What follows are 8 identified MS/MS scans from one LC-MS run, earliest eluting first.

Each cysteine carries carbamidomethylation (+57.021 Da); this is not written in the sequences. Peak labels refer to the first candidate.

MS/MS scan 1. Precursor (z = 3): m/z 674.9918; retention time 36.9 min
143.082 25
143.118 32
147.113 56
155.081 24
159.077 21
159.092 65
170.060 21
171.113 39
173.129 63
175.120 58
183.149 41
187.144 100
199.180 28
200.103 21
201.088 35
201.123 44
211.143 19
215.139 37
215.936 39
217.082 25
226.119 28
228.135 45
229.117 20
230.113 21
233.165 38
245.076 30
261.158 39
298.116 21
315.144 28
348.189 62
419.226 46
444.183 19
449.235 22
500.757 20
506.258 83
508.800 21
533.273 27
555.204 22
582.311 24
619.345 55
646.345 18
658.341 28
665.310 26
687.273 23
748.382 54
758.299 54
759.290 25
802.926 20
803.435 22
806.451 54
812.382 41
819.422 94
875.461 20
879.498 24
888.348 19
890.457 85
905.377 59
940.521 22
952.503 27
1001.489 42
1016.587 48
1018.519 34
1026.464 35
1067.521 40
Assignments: [(147.113, "y1 +K"), (261.158, "y2 +N"), (348.189, "y3 +S"), (419.226, "y4 +A"), (506.258, "y5 +S"), (619.345, "y6 +L"), (748.382, "y7 +E"), (819.422, "y8 +A"), (890.457, "y9 +A"), (1018.519, "y10 +Q"), (315.144, "b2 +WQ"), (444.183, "b3 +E"), (687.273, "b6 +AGD"), (905.377, "b8 +AF"), (1001.489, "y10-NH3"), (500.757, "y10-H2O(2+)"), (298.116, "b2-NH3"), (888.348, "b8-NH3"), (143.082, "int. AA"), (159.077, "int. SA"), (173.129, "int. LS-CO"), (200.103, "int. QA"), (201.088, "int. EA"), (201.123, "int. LS"), (228.135, "int. VQ"), (159.092, "W immonium")]
Hits: {"WQEAGDAFVQAAELSASNK as its M+1 isotope": "high"}
Species: Echinococcus multilocularis

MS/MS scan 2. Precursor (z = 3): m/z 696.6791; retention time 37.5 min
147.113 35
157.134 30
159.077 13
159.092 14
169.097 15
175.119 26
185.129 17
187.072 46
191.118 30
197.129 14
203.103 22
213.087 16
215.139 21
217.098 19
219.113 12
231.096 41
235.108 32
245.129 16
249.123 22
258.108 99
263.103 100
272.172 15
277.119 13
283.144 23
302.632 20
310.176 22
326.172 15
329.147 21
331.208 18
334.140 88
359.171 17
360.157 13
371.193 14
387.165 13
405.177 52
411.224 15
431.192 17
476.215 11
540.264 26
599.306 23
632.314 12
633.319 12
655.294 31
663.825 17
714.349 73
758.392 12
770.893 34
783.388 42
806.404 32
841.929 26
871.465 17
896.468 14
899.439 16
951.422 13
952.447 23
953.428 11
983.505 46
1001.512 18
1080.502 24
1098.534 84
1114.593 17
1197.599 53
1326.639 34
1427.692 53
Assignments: [(147.113, "y1 +K"), (310.176, "y2 +Y"), (411.224, "y3 +T"), (540.264, "y4 +E"), (655.294, "y5 +D"), (783.388, "y6 +K"), (896.468, "y7 +I"), (983.505, "y8 +S"), (1098.534, "y9 +D"), (1197.599, "y10 +V"), (599.306, "y10(2+)"), (1326.639, "y11 +E"), (663.825, "y11(2+)"), (1427.692, "y12 +T"), (714.349, "y12(2+)"), (770.893, "y13(2+) +I"), (806.404, "y14(2+) +A"), (841.929, "y15(2+) +A"), (899.439, "y16(2+) +D"), (405.177, "b4"), (476.215, "b5 +A"), (387.165, "b4-H2O"), (157.134, "int. AI-CO"), (159.077, "int. DA-CO"), (185.129, "int. AI"), (187.072, "int. DA"), (191.118, "int. AF-CO"), (197.129, "int. IT-H2O"), (203.103, "int. TE-CO"), (213.087, "int. TE-H2O"), (215.139, "int. IT"), (219.113, "int. AF"), (231.096, "int. TE"), (235.108, "int. FD-CO"), (258.108, "int. DAA"), (263.103, "int. FD"), (334.140, "int. AFD"), (371.193, "int. DAAI")]
Hits: {"AAFDAAITEVDSIKDETYK as its M+1 isotope": "high"}

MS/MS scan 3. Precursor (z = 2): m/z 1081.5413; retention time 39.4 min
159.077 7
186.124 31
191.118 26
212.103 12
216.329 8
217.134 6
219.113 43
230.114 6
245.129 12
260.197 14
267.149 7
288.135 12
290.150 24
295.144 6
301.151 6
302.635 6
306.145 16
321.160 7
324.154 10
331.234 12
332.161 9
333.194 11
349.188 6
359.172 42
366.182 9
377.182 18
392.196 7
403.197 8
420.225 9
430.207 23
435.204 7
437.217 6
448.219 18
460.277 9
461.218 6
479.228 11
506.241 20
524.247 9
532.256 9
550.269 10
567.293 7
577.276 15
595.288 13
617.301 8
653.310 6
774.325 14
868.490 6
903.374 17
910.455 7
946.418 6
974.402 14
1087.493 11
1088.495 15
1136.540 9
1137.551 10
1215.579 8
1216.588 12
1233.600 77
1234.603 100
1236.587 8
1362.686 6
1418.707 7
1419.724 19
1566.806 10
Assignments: [(260.197, "y2 +LK"), (331.234, "y3 +A"), (460.277, "y4 +E"), (910.455, "y8"), (1136.540, "y10 +PE"), (1233.600, "y11 +P"), (617.301, "y11(2+)"), (1418.707, "y13 +GK"), (219.113, "b2 +AF"), (290.150, "b3 +A"), (377.182, "b4 +S"), (448.219, "b5 +A"), (595.288, "b6 +F"), (1215.579, "y11-H2O"), (359.172, "b4-H2O"), (430.207, "b5-H2O"), (577.276, "b6-H2O"), (191.118, "a2"), (349.188, "a4"), (420.225, "a5"), (567.293, "a6"), (159.077, "int. AS"), (186.124, "int. GK"), (212.103, "int. ASA-H2O"), (230.114, "int. ASA"), (267.149, "int. FF-CO"), (288.135, "int. FAS-H2O"), (295.144, "int. FF"), (306.145, "int. FAS"), (324.154, "int. PPE"), (333.194, "int. FGK"), (366.182, "int. AFF"), (1137.551, "y10 isotope"), (1216.588, "y11-H2O isotope"), (1234.603, "y11 isotope")]
Hits: {"AFASAFFGKPPESSFEEALK as its M+2 isotope": "high"}
Species: Echinococcus multilocularis

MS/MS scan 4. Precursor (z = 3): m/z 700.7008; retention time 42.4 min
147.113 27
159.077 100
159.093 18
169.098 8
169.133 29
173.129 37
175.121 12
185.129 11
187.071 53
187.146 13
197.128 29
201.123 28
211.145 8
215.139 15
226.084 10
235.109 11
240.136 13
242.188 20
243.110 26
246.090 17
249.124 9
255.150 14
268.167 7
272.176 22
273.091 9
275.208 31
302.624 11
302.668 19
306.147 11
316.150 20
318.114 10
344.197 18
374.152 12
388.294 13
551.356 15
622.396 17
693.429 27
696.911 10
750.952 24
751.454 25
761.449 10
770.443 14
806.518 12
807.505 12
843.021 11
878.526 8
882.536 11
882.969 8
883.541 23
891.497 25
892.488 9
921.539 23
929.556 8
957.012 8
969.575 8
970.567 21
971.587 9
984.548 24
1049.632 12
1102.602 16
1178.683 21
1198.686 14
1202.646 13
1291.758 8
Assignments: [(147.113, "y1 +K"), (275.208, "y2 +K"), (388.294, "y3 +L"), (551.356, "y4 +Y"), (622.396, "y5 +A"), (693.429, "y6 +A"), (806.518, "y7 +I"), (921.539, "y8 +D"), (1049.632, "y9 +K"), (1178.683, "y10 +E"), (1291.758, "y11 +I"), (696.911, "y12(2+) +T"), (770.443, "y13(2+) +F"), (891.497, "y15(2+) +NQ"), (957.012, "y16(2+) +M"), (187.071, "b2 +DA"), (318.114, "b3 +M"), (761.449, "y13-H2O(2+)"), (882.969, "y15-NH3(2+)"), (159.077, "a2"), (306.147, "int. AAY"), (374.152, "int. MNQ")]
Hits: {"DAMNQFTIEKDIAAYLKK as its M+1 isotope": "high"}
Species: Echinococcus multilocularis

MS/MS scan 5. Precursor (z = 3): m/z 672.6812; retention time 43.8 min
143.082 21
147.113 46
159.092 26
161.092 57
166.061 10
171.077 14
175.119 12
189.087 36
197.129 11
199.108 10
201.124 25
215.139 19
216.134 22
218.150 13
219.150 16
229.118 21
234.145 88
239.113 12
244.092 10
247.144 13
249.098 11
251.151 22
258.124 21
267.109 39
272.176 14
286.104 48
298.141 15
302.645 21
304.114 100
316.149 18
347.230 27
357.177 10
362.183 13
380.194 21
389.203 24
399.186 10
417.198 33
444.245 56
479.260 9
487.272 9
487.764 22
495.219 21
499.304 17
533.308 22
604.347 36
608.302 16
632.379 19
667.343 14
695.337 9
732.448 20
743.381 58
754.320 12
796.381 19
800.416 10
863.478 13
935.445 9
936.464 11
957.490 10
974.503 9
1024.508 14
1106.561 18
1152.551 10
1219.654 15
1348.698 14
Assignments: [(147.113, "y1 +K"), (234.145, "y2 +S"), (347.230, "y3 +I"), (533.308, "y4 +W"), (604.347, "y5 +A"), (732.448, "y6 +K"), (863.478, "y7 +M"), (1106.561, "y9 +DQ"), (1219.654, "y10 +I"), (1348.698, "y11 +E"), (743.381, "y12(2+) +H"), (957.490, "y16(2+)"), (189.087, "b2 +TS"), (304.114, "b3 +D"), (417.198, "b4 +L"), (667.343, "b6 +IH"), (796.381, "b7 +E"), (1024.508, "b9 +ID"), (1152.551, "b10 +Q"), (216.134, "y2-H2O"), (974.503, "y8-NH3"), (487.272, "y8-H2O(2+)"), (487.764, "y8-NH3(2+)"), (171.077, "b2-H2O"), (286.104, "b3-H2O"), (399.186, "b4-H2O"), (161.092, "a2"), (389.203, "a4"), (201.124, "int. IS"), (229.118, "int. DL"), (239.113, "int. HE-CO"), (244.092, "int. DQ"), (249.098, "int. HE-H2O"), (251.151, "int. IH"), (258.124, "int. AW"), (267.109, "int. HE"), (298.141, "int. SDL-H2O"), (316.149, "int. SDL"), (357.177, "int. IDQ"), (362.183, "int. IHE-H2O"), (380.194, "int. IHE"), (479.260, "int. DLIH"), (495.219, "int. HEID"), (499.304, "int. KAWI"), (159.092, "W immonium")]
Hits: {"TSDLIHEIDQMKAWISK as its M+1 isotope": "high"}

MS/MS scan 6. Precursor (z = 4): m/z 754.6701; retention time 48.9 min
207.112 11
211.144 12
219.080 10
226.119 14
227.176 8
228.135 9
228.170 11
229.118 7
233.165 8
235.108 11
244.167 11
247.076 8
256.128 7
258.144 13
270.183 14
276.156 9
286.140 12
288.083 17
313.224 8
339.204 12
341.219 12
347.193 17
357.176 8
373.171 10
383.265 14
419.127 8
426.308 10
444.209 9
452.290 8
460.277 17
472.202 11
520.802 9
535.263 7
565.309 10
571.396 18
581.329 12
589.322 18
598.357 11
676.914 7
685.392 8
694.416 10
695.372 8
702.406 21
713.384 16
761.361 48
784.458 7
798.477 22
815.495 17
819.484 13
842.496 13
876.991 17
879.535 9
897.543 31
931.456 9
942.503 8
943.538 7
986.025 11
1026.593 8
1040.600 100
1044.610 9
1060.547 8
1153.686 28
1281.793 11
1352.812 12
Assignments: [(276.156, "y2 +EK"), (347.193, "y3 +A"), (460.277, "y4 +L"), (589.322, "y5 +E"), (702.406, "y6 +L"), (815.495, "y7 +I"), (943.538, "y8 +Q"), (1040.600, "y9 +P"), (520.802, "y9(2+)"), (1153.686, "y10 +L"), (1281.793, "y11 +K"), (1352.812, "y12 +A"), (676.914, "y12(2+)"), (819.484, "y15(2+) +GDI"), (876.991, "y16(2+) +D"), (942.503, "y17(2+) +M"), (986.025, "y18(2+) +S"), (228.170, "b2 +VK"), (798.477, "b8"), (897.543, "b9 +V"), (1044.610, "b10 +F"), (258.144, "y2-H2O"), (211.144, "b2-NH3"), (879.535, "b9-H2O"), (1026.593, "b10-H2O"), (207.112, "int. FS-CO"), (219.080, "int. SM"), (226.119, "int. PQ"), (227.176, "int. LI"), (229.118, "int. DI"), (235.108, "int. FS"), (247.076, "int. MD"), (286.140, "int. GDI"), (288.083, "int. DGD"), (313.224, "int. IAK"), (339.204, "int. LPQ"), (357.176, "int. GDIA"), (373.171, "int. TDGV"), (426.308, "int. KLIA"), (452.290, "int. LPQI"), (581.329, "int. PQILE"), (694.416, "int. PQILEL")]
Hits: {"VKLIATDGVFSMDGDIAKLPQILELAEK as its M+1 isotope": "high"}
Species: Echinococcus multilocularis

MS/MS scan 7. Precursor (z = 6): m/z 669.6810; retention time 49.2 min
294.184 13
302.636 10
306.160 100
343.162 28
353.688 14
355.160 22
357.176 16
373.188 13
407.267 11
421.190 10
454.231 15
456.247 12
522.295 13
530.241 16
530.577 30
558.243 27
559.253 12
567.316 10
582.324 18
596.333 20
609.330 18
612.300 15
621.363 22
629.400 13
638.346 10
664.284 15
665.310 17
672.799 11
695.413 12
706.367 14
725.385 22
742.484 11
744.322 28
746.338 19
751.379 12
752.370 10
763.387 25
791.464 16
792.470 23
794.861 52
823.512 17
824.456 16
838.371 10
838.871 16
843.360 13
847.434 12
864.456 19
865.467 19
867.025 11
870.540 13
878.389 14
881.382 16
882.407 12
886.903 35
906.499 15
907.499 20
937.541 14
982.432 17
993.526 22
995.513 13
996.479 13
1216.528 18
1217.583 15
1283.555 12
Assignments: [(306.160, "y2 +MR"), (421.190, "y3 +D"), (558.243, "y4 +H"), (744.322, "y5 +W"), (881.382, "y6 +H"), (982.432, "y7 +T"), (1216.528, "y9 +SF"), (672.799, "y10(2+) +Q"), (746.338, "y11(2+) +F"), (794.861, "y12(2+) +P"), (530.241, "y12(3+)"), (838.371, "y13(2+) +S"), (559.253, "y13(3+)"), (886.903, "y14(2+) +P"), (343.162, "b3 +VDQ"), (456.247, "b4 +L"), (664.284, "y10-NH3(2+)"), (878.389, "y14-NH3(2+)"), (612.300, "b6-H2O"), (725.385, "b7-H2O"), (355.160, "int. PEQ"), (357.176, "int. DQL"), (373.188, "int. PFQ"), (454.231, "int. PEQV"), (567.316, "int. PEQVI"), (530.577, "y12(3+) isotope"), (838.871, "y13(2+) isotope")]
Hits: {"VDQLSSILNIELKPEQVIFAPSPFQSFTHWHDMR as its M+3 isotope": "fairly high"}
Species: Echinococcus multilocularis

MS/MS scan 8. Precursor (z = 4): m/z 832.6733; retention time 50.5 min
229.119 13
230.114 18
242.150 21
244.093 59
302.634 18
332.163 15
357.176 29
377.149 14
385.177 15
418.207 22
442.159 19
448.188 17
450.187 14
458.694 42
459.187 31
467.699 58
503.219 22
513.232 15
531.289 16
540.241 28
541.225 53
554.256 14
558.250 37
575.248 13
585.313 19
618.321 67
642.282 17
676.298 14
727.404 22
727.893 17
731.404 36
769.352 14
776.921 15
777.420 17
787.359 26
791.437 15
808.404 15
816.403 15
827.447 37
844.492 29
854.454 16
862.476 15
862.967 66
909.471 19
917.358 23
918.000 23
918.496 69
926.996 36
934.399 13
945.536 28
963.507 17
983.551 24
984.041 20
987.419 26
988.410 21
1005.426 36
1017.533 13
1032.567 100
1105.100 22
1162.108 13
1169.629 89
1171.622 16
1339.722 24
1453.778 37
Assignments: [(418.207, "y3 +NER"), (531.289, "y4 +L"), (618.321, "y5 +S"), (731.404, "y6 +L"), (844.492, "y7 +L"), (945.536, "y8 +T"), (1032.567, "y9 +S"), (1169.629, "y10 +H"), (585.313, "y10(2+)"), (1339.722, "y12 +GL"), (1453.778, "y13 +N"), (727.404, "y13(2+)"), (776.921, "y14(2+) +V"), (827.447, "y15(2+) +T"), (862.967, "y16(2+) +A"), (926.996, "y17(2+) +Q"), (983.551, "y18(2+) +L"), (1105.100, "y20(2+) +DQ"), (230.114, "b2 +QT"), (459.187, "b4 +DN"), (558.250, "b5 +V"), (787.359, "b7 +TQ"), (934.399, "b8 +M(ox)"), (1005.426, "b9 +A"), (854.454, "y16-NH3(2+)"), (918.000, "y17-H2O(2+)"), (918.496, "y17-NH3(2+)"), (442.159, "b4-NH3"), (540.241, "b5-H2O"), (541.225, "b5-NH3"), (642.282, "b6-NH3"), (769.352, "b7-H2O"), (917.358, "b8-NH3"), (987.419, "b9-H2O"), (988.410, "b9-NH3"), (229.119, "int. ID"), (242.150, "int. QL"), (244.093, "int. DQ"), (332.163, "int. M(ox)AI"), (357.176, "int. IDQ"), (377.149, "int. TQM(ox)"), (448.188, "int. TQM(ox)A"), (777.420, "y14(2+) isotope")]
Hits: {"QTDNVTQM(ox)AIDQLQATVNGLHSTLLSLNER as its M+1 isotope": "high"}
Species: Echinococcus multilocularis

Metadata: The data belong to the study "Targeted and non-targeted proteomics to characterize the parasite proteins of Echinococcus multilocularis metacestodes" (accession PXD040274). Organism(s): Echinococcus multilocularis. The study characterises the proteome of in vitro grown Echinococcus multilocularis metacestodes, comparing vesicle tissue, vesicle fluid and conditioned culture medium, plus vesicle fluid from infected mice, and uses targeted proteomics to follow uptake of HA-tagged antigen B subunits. Proteolysis: trypsin. MS/MS fragmentation: HCD.